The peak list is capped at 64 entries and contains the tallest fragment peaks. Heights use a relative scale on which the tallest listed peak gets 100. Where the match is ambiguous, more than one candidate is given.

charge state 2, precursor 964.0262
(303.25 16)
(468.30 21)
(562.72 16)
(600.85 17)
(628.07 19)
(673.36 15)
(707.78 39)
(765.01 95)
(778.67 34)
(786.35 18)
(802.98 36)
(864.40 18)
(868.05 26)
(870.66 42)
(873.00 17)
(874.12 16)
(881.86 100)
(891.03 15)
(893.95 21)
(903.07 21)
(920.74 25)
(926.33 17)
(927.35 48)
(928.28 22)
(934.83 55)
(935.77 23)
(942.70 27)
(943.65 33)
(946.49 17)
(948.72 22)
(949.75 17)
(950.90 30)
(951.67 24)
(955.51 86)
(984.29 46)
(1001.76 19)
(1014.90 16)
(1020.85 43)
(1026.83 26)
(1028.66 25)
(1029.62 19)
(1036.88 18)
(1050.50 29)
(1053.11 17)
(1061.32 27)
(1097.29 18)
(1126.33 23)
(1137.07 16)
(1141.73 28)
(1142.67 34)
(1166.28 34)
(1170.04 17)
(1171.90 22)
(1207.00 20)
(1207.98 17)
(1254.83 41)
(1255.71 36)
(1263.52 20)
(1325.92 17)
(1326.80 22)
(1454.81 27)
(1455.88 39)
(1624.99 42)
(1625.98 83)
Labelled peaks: {"303.25": "y2 +HF", "673.36": "y6", "786.35": "y7 +L", "1028.66": "b8", "1141.73": "b9 +I", "1254.83": "b10 +L", "1325.92": "b11 +A", "1454.81": "b12 +E", "1624.99": "b14 +GL", "955.51": "precursor-H2O^2", "1029.62": "b8 isotope", "1255.71": "b10 isotope"}
First choice: (tmt)-IGGVQQDTILAEGLHF [confident, 99%]
Mods: a TMT 6/10/11-plex tag on the N-terminus
Theoretical neutral mass: 1926.0414 Da
Mass error: -1.8 ppm
Matched intensity: 20%
Backbone bonds with an ion: 6 of 15
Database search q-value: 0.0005
Protein: Prohibitin-2 (Phb2, Q5XIH7)
Position in protein: 55-70
Cleavage: one end was not made by the enzyme
Order not shown by the fragments: I1-T8, G13-L14, H15-F16

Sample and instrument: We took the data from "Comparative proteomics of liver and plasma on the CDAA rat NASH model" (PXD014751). Taxonomy: Rattus norvegicus. Experimental condition: strain: Han Wistar (RjHan:WI); time: 12 weeks on diet; diet: CDAA and CSAA animals mixed in one TMT plex. Cleaved with trypsin. Spectra from Orbitrap Fusion Lumos, fragmentation method CID. Fragments were measured at unit resolution, so match them within 0.5 m/z.